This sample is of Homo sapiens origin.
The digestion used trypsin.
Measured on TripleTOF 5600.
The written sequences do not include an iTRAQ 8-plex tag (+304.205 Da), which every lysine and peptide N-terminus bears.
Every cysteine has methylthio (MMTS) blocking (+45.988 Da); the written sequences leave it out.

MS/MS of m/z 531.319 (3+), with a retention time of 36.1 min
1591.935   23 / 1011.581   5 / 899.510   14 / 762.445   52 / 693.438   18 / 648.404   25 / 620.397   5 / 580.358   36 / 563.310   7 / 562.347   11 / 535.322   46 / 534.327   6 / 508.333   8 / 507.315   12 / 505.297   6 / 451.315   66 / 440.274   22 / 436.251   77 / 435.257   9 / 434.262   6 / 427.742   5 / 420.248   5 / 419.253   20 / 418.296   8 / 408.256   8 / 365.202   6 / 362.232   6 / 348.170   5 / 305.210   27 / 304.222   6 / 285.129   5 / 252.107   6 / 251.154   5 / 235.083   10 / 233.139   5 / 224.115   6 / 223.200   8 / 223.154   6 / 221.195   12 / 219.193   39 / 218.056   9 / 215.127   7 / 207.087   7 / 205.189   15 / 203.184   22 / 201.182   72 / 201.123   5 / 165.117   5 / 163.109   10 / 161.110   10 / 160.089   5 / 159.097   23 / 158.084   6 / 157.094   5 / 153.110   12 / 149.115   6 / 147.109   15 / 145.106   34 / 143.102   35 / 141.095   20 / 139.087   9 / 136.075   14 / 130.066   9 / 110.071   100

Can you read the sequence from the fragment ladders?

Precursor m/z = 531.319, charge = 3+, neutral mass = 1590.935 Da.

Start at 19.018 (water plus a proton) and follow the y series from the C-terminus:
y1 451.315: +432.297 = K(+304.21)
y2 580.358: +129.043 = E
y3 693.438: +113.080 = L/I
End of the y ladder to MH+: 898.50 = an open gap

In the b series, reading runs from the N-terminus and begins at a proton (1.007):
b1 436.251: +435.244 = M with the terminal +304.21
b2 535.322: +99.071 = V
b3 648.404: +113.082 = L/I
b4 762.445: +114.041 = N
b5 899.510: +137.065 = H
Subtract the last b ion from the whole peptide (MH+, less water): 674.42 = an open gap

The matched peptide reads MVINHLEK and has a calculated mass of 1590.938 Da. Note that the steps do not separate L from I.

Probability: 0.99
Annotated peaks: {"110.07": "imm H", "436.25": "b1", "451.32": "y1", "762.45": "b4", "535.32": "b2", "580.36": "y2", "305.21": "whole tag", "648.40": "b3", "1591.94": "precursor", "693.44": "y3", "899.51": "b5", "562.35": "y2-H2O", "408.26": "a1", "252.11": "NH internal", "224.12": "NH-CO internal"}